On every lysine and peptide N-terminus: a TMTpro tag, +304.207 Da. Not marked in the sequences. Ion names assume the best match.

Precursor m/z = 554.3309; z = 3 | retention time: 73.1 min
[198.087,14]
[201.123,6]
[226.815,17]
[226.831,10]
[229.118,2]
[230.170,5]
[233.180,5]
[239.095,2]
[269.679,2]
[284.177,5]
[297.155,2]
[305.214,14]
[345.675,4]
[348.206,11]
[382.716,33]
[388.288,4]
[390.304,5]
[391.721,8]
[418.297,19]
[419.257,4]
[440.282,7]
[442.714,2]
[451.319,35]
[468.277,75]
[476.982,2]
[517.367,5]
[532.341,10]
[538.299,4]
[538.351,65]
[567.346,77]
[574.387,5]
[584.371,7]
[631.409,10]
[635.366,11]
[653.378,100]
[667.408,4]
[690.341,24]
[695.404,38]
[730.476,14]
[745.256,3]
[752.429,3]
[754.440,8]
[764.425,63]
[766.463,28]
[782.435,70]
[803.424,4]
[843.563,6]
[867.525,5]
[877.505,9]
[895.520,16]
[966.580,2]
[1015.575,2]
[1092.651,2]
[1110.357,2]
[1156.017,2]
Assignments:
y1 +K 451.319
y2 +S 538.351
y2++ 269.679
y3 +D 653.378
y4 +I 766.463
y6 +SL 966.580
b1 +Y 468.277
b2 +V 567.346
b3 +Q 695.404
b4 +S 782.435
b5 +L 895.520
y3-H2O 635.366
b4-H2O 764.425
b5-H2O 877.505
a3 667.408
a4 754.440
a5 867.525
int(SL) 201.123
int(ID) 229.118
cleaved tag 305.214
Match: YVQSLIDSK
Conf.: firm
Elemental formula: C63[13C]14H127N13[15N]4O22; Precursor mass error: +1.0 ppm; Organism: Bdellovibrio bacteriovorus; Precursor neutral mass: 1659.971 Da; Residues the ladder does not order: none

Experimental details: organism=Bdellovibrio bacteriovorus HD100. Proteolysis was carried out with trypsin. Tandem mass spectra were obtained on Orbitrap Fusion Lumos.